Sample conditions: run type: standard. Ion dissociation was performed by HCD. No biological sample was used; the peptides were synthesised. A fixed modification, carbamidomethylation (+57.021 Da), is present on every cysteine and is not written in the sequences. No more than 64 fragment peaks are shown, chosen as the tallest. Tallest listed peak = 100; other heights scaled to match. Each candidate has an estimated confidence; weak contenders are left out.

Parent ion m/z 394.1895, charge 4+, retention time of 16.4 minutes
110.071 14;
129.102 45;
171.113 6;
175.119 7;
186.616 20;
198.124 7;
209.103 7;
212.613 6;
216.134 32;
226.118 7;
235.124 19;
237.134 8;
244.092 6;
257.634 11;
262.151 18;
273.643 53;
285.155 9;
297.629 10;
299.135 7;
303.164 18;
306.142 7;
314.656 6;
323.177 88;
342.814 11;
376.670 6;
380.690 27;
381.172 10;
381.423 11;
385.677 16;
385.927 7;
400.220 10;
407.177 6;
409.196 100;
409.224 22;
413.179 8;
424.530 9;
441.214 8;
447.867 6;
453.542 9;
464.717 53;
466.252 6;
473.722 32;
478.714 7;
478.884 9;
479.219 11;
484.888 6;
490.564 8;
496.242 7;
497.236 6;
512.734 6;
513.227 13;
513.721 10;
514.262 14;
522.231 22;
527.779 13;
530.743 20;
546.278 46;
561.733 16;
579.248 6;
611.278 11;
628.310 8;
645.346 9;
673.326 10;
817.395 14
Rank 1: SKSPNNEGDVHFSR [near certain, 99%]
Modifications: none; Formula: C65H100N22O24; Error: +0.5 ppm; Explained intensity: 68%; Backbone bonds with an ion: 12 of 13; Neutral mass: 1572.729 Da
Marked peaks:
110.071 14 = Imm-H;
129.102 45 = unknown;
171.113 6 = unknown;
175.119 7 = y1;
186.616 20 = unknown;
198.124 7 = b2-H2O;
209.103 7 = unknown;
212.613 6 = unknown;
216.134 32 = b2;
226.118 7 = unknown;
235.124 19 = unknown;
237.134 8 = internal VH;
244.092 6 = internal NE;
257.634 11 = b5++;
262.151 18 = y2;
273.643 53 = y4++;
285.155 9 = b3-H2O;
297.629 10 = unknown;
299.135 7 = internal SPN;
303.164 18 = b3;
306.142 7 = b6-NH3++;
314.656 6 = b6++;
323.177 88 = y5++;
342.814 11 = unknown;
376.670 6 = unknown;
380.690 27 = y6++;
381.172 10 = unknown;
381.423 11 = unknown;
385.677 16 = unknown;
385.927 7 = unknown;
400.220 10 = b4;
407.177 6 = unknown;
409.196 100 = y7++;
409.224 22 = unknown;
413.179 8 = internal SPNN;
424.530 9 = y11+++;
441.214 8 = unknown;
447.867 6 = unknown;
453.542 9 = y12+++;
464.717 53 = y8-H2O++;
466.252 6 = unknown;
473.722 32 = y8++;
478.714 7 = unknown;
478.884 9 = unknown;
479.219 11 = unknown;
484.888 6 = unknown;
490.564 8 = unknown;
496.242 7 = y13+++;
497.236 6 = b5-NH3;
512.734 6 = unknown;
513.227 13 = unknown;
513.721 10 = unknown;
514.262 14 = b5;
522.231 22 = y9-NH3++;
527.779 13 = unknown;
530.743 20 = y9++;
546.278 46 = y4;
561.733 16 = unknown;
579.248 6 = y10-NH3++;
611.278 11 = b6-NH3;
628.310 8 = b6;
645.346 9 = y5;
673.326 10 = unknown;
817.395 14 = y7